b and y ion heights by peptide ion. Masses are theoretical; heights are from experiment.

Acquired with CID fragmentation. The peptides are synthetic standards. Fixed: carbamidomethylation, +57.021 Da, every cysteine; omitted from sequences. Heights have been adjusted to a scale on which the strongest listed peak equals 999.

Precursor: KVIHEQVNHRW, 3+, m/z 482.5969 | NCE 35
(205.097,20) <y1>
(249.632,20) <y3²⁺>
(304.182,20) <b5²⁺>
(306.654,41) <y4²⁺>
(356.188,41) <y5²⁺>
(361.198,82) <y2>
(368.211,61) <b6²⁺>
(417.745,61) <b7²⁺>
(420.217,184) <y6²⁺>
(474.767,20) <b8²⁺>
(498.257,102) <y3>
(543.296,20) <b9²⁺>
(553.268,285) <y8²⁺>
(607.356,61) <b5>
(609.810,999) <y9²⁺>
(612.300,265) <y4>
(621.347,163) <b10²⁺>
(659.344,673) <y10²⁺>
(711.369,102) <y5>
(839.427,41) <y6>
(968.470,20) <y7>

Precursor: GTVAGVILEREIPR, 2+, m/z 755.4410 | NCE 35
(258.145,30) <b3>
(272.172,240) <y2>
(329.182,30) <b4>
(385.256,549) <y3>
(386.203,100) <b5>
(456.767,50) <y7²⁺>
(485.272,70) <b6>
(498.795,30) <b10²⁺>
(513.309,100) <y8²⁺>
(514.298,240) <y4>
(563.317,90) <b11²⁺>
(591.354,160) <y10²⁺>
(598.356,70) <b7>
(619.859,20) <b12²⁺>
(626.872,110) <y11²⁺>
(668.385,50) <b13²⁺>
(670.399,689) <y5>
(676.406,190) <y12²⁺>
(711.440,100) <b8>
(726.930,170) <y13²⁺>
(799.442,70) <y6>
(840.483,60) <b9>
(912.526,90) <y7>
(996.584,150) <b10>
(1025.610,130) <y8>
(1124.679,30) <y9>
(1125.626,999) <b11>
(1181.700,60) <y10>
(1238.710,749) <b12>
(1252.737,40) <y11>
(1335.763,140) <b13>
(1351.806,10) <y12>

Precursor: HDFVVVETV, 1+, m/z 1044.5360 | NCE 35
(400.162,80) <b3>
(499.230,310) <b4>
(546.313,10) <y5>
(598.298,649) <b5>
(645.382,10) <y6>
(697.367,749) <b6>
(792.450,30) <y7>
(826.409,999) <b7>
(927.457,769) <b8>

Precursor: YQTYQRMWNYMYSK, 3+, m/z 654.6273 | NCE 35
(292.129,100) <b2>
(393.177,10) <b3>
(528.249,10) <y4>
(561.741,10) <y8²⁺>
(579.263,10) <b8²⁺>
(636.285,40) <b9²⁺>
(639.792,30) <y9²⁺>
(691.312,20) <y5>
(703.821,60) <y10²⁺>
(785.352,170) <y11²⁺>
(805.355,40) <y6>
(835.876,999) <y12²⁺>
(899.906,20) <y13²⁺>
(991.434,20) <y7>

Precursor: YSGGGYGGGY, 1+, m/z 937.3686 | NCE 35
(296.124,23) <y3>
(308.124,11) <b3>
(353.146,91) <y4>
(365.146,11) <b4>
(422.167,102) <b5>
(516.209,329) <y5>
(573.230,204) <y6>
(585.230,386) <b6>
(630.252,216) <y7>
(642.252,148) <b7>
(687.273,999) <y8>
(699.273,204) <b8>
(756.295,318) <b9>
(774.305,227) <y9>

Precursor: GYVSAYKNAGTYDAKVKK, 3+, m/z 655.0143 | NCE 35
(221.092,60) <b2>
(275.208,40) <y2>
(287.208,30) <y5²⁺>
(320.160,40) <b3>
(374.276,30) <y3>
(407.193,20) <b4>
(426.253,50) <y7²⁺>
(476.777,40) <y8²⁺>
(478.230,40) <b5>
(502.371,20) <y4>
(505.287,40) <y9²⁺>
(506.248,20) <b10²⁺>
(540.806,30) <y10²⁺>
(556.772,30) <b11²⁺>
(573.408,120) <y5>
(597.828,70) <y11²⁺>
(638.304,120) <b12²⁺>
(641.293,100) <b6>
(688.435,70) <y6>
(695.817,30) <b13²⁺>
(731.336,20) <b14²⁺>
(743.407,250) <y13²⁺>
(769.388,40) <b7>
(778.925,240) <y14²⁺>
(795.383,30) <b15²⁺>
(822.441,999) <y15²⁺>
(844.918,110) <b16²⁺>
(851.499,80) <y7>
(871.975,430) <y16²⁺>
(883.431,20) <b8>
(908.965,569) <b17²⁺>
(952.546,30) <y8>
(953.507,10) <y17²⁺>
(954.468,20) <b9>
(1009.568,40) <y9>
(1011.489,20) <b10>
(1080.605,10) <y10>
(1112.537,30) <b11>
(1194.648,20) <y11>
(1390.627,10) <b13>

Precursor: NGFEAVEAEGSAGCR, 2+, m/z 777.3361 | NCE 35
(319.140,90) <b3>
(335.150,40) <y2>
(392.171,220) <y3>
(448.183,70) <b4>
(463.208,220) <y4>
(519.220,110) <b5>
(550.240,240) <y5>
(607.262,709) <y6>
(618.288,260) <b6>
(691.804,60) <y13²⁺>
(720.315,20) <y14²⁺>
(736.304,410) <y7>
(747.331,210) <b7>
(807.341,549) <y8>
(818.368,150) <b8>
(936.384,999) <y9>
(947.411,370) <b9>
(1004.432,150) <b10>
(1035.452,370) <y10>
(1091.464,150) <b11>
(1106.490,260) <y11>
(1162.501,80) <b12>
(1219.523,50) <b13>
(1235.532,220) <y12>
(1379.553,40) <b14>

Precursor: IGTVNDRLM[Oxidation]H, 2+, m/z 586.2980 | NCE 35
(272.160,67) <b3>
(303.112,133) <y2>
(371.229,44) <b4>
(401.187,44) <y6²⁺>
(416.196,67) <y3>
(435.246,22) <b8²⁺>
(450.721,222) <y7²⁺>
(485.272,67) <b5>
(501.245,555) <y8²⁺>
(508.763,222) <b9²⁺>
(529.756,666) <y9²⁺>
(572.297,355) <y4>
(600.299,89) <b6>
(687.324,155) <y5>
(756.400,89) <b7>
(801.367,599) <y6>
(869.484,200) <b8>
(900.436,111) <y7>
(1001.483,22) <y8>
(1016.519,999) <b9>
(1058.505,22) <y9>

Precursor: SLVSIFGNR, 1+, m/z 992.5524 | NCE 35
(289.162,53) <y2>
(300.192,184) <b3>
(346.183,263) <y3>
(387.224,736) <b4>
(493.252,999) <y4>
(500.308,237) <b5>
(606.336,762) <y5>
(647.376,263) <b6>
(693.368,999) <y6>
(704.398,131) <b7>
(792.436,552) <y7>
(818.441,79) <b8>
(905.520,158) <y8>

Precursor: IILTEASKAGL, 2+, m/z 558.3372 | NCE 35
(189.123,120) <y2>
(227.175,559) <b2>
(260.160,170) <y3>
(273.666,20) <y6²⁺>
(338.187,10) <y7²⁺>
(340.259,310) <b3>
(388.255,310) <y4>
(388.711,70) <y8²⁺>
(428.761,110) <b8²⁺>
(441.307,260) <b4>
(445.253,649) <y9²⁺>
(464.279,140) <b9²⁺>
(475.287,529) <y5>
(492.790,869) <b10²⁺>
(501.795,450) <y10²⁺>
(546.325,779) <y6>
(570.350,210) <b5>
(641.387,250) <b6>
(675.367,549) <y7>
(728.419,200) <b7>
(776.415,839) <y8>
(856.514,410) <b8>
(889.499,999) <y9>
(927.551,420) <b9>
(984.572,390) <b10>
(1002.583,60) <y10>

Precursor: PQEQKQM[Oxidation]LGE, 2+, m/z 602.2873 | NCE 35
(205.082,51) <y2>
(226.119,384) <b2>
(318.166,102) <y3>
(355.161,384) <b3>
(361.181,51) <y6²⁺>
(443.708,179) <b7²⁺>
(465.201,205) <y4>
(483.220,717) <b4>
(500.250,743) <b8²⁺>
(528.761,230) <b9²⁺>
(553.761,538) <y9²⁺>
(593.260,999) <y5>
(611.315,179) <b5>
(721.355,461) <y6>
(739.373,128) <b6>
(849.413,333) <y7>
(886.409,307) <b7>
(978.456,922) <y8>
(1056.514,26) <b9>
(1106.515,51) <y9>

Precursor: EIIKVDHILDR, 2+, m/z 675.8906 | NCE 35
(243.134,110) <b2>
(290.146,40) <y2>
(356.218,60) <b3>
(384.704,20) <y6²⁺>
(403.230,120) <y3>
(418.237,10) <b7²⁺>
(434.238,30) <y7²⁺>
(474.779,20) <b8²⁺>
(484.313,60) <b4>
(498.285,480) <y8²⁺>
(516.314,120) <y4>
(554.827,689) <y9²⁺>
(583.381,160) <b5>
(588.835,30) <b10²⁺>
(611.369,120) <y10²⁺>
(653.373,999) <y5>
(698.408,280) <b6>
(768.400,869) <y6>
(835.467,40) <b7>
(867.468,919) <y7>
(948.551,70) <b8>
(995.563,320) <y8>
(1061.635,40) <b9>
(1108.647,100) <y9>
(1176.662,290) <b10>